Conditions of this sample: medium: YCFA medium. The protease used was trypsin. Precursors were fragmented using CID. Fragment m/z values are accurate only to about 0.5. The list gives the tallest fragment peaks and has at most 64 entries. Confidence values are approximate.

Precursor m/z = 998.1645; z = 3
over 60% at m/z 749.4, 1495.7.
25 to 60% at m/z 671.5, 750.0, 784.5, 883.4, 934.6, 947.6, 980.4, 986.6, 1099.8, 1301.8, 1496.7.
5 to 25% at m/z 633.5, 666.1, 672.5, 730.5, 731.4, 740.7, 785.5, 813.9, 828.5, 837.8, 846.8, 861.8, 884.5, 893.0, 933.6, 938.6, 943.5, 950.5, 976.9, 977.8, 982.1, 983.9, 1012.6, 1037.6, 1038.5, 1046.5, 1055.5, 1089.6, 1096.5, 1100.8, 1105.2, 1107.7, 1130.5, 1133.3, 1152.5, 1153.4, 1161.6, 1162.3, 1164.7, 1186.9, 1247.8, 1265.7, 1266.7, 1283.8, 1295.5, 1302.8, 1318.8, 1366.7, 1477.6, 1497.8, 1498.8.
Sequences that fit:
  DIQTYHTFTGTTEPVN[Deamidated]SSEVIPAVTGVK (strong)
Chemical formula: C132H206N32O47 | Monoisotopic mass: 2991.4713 Da | Mass error: +0.1 ppm | Cleavages seen: 13 of 27 | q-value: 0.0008
Marked peaks:
ion	m/z
y7	671.5
y8	784.5
y9	883.4
y10	1012.6
y11	1099.8
y13	1301.8
y15^2	749.4
y16^2	813.9
y19^2	943.5
y25^2	1318.8
b9	1107.7
b10	1164.7
b11	1265.7
b11^2	633.5
b12	1366.7
b13	1495.7
b15^2	846.8
b17^2	947.6
b19^2	1055.5
b20^2	1105.2
b21^2	1161.6
b24^2	1295.5
y13-H2O	1283.8
b9-H2O	1089.6
b11-H2O	1247.8
b18-H2O^2	982.1
b19-H2O^2	1046.5
y12 or y23^2	1186.9
y7 M+1	672.5
y8 M+1	785.5
y9 M+1	884.5
y11 M+1	1100.8
b11 M+1	1266.7
y13 M+1	1302.8
b13 M+1	1496.7